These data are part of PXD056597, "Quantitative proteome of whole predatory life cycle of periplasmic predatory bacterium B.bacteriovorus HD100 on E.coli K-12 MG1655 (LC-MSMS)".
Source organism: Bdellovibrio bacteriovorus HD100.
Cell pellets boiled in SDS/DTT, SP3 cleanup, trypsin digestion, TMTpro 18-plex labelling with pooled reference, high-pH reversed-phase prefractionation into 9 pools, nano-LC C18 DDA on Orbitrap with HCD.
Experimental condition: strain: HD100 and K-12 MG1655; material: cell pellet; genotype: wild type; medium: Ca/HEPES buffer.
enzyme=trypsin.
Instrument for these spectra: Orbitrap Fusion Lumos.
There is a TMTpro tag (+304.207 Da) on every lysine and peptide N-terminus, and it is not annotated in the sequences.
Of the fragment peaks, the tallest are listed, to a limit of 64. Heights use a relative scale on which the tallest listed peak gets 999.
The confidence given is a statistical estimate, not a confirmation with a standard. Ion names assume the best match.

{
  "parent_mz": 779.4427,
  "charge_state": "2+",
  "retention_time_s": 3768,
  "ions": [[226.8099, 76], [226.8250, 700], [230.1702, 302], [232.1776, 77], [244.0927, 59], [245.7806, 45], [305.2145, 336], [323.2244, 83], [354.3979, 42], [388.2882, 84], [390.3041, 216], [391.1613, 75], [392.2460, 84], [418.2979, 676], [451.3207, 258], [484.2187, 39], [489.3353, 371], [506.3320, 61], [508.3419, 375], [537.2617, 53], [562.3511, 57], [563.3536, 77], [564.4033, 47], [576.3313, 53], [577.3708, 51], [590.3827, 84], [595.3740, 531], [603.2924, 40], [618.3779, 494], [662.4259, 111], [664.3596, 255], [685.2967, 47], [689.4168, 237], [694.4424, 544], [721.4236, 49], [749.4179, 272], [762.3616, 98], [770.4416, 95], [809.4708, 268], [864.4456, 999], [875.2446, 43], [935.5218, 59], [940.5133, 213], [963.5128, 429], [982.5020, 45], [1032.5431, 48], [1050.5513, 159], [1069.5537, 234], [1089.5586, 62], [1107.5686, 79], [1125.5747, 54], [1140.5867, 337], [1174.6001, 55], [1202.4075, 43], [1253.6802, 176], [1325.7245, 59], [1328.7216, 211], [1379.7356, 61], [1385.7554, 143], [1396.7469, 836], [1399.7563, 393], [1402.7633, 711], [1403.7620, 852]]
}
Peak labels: 451.3207 [y1 +K], 508.3419 [y2 +G], 595.3740 [y3 +S], 694.4424 [y4 +V], 809.4708 [y5 +D], 940.5133 [y6 +M], 1069.5537 [y7 +E], 1140.5867 [y8 +A], 418.2979 [b1 +L], 489.3353 [b2 +A], 618.3779 [b3 +E], 749.4179 [b4 +M], 864.4456 [b5 +D], 963.5128 [b6 +V], 1050.5513 [b7 +S], 1107.5686 [b8 +G], 1032.5431 [b7-H2O], 1089.5586 [b8-H2O], 390.3041 [a1], 590.3827 [a3], 721.4236 [a4], 935.5218 [a6], 770.4416 [precursor-H2O(2+)], 305.2145 [cleaved tag]
Putative peptide: LAEMDVSGK
Certainty: 99%
PTMs: only the fixed ones; Theoretical neutral mass: 1556.8729 Da; Mass error: -1.3 ppm; Cleavages seen: 8 of 8; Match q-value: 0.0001; Source protein: Fimbrial assembly protein (B9G79_14200, A0A1Z3NB14); Protein positions: 20-28; Protein's organism: Bdellovibrio bacteriovorus; Neutral mass: 1556.871 Da; Stretches of unproven order: none